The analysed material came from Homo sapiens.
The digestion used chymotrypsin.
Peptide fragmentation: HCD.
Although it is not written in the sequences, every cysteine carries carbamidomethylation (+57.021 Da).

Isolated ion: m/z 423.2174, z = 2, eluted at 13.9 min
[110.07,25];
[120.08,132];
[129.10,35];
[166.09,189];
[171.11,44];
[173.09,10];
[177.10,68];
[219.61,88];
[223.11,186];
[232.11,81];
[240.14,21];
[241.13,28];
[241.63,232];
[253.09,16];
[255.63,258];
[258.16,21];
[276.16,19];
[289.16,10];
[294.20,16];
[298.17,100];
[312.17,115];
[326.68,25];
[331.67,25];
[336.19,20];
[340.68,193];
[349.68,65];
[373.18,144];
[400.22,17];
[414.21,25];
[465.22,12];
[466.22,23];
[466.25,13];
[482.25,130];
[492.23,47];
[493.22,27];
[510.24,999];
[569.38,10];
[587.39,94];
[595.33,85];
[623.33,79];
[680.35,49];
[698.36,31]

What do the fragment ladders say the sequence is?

The precursor at m/z 423.2174 with charge 2+ has a neutral mass of 844.420 Da.

y series (read from the C-terminus; start 19.018, water plus a proton):
y1 166.09: +147.07 = F
y2 223.11: +57.02 = G
y3 336.19: +113.08 = L/I
Subtracting the last y ion from MH+: 509.24 = a stretch of undetermined residues

Reading the b ions from the N-terminus, with a proton (1.007) as the start:
b2 258.16: +257.15 = a mass that would fit E + K, or R + T
b3 373.18: +115.02 = D
b4 510.24: +137.06 = H
b5 623.33: +113.09 = L/I
b6 680.35: +57.02 = G
How far from the last b ion to MH+ minus water? 147.07 = F

Sequence with mass gaps: <257.15>DHLGF. I and L are not distinguished.

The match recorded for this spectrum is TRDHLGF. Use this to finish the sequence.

TR accounts for the 257.15 gap (calc. 257.149).
Total: 844.419 Da calculated, 844.420 Da from the precursor.

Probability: 0.98
Fragment matches: 110.07 H immonium | 120.08 F immonium | 166.09 y(1) | 171.11 int. LG | 223.11 y(2) | 241.13 b(2)-NH3 | 253.09 int. DH | 255.63 b(4)++ | 258.16 b(2) | 312.17 b(5)++ | 331.67 b(6)-H2O++ | 336.19 y(3) | 340.68 b(6)++ | 373.18 b(3) | 414.21 precursor-H2O++ | 482.25 a(4) | 492.23 b(4)-H2O | 493.22 b(4)-NH3 | 510.24 b(4) | 595.33 a(5) | 623.33 b(5) | 680.35 b(6)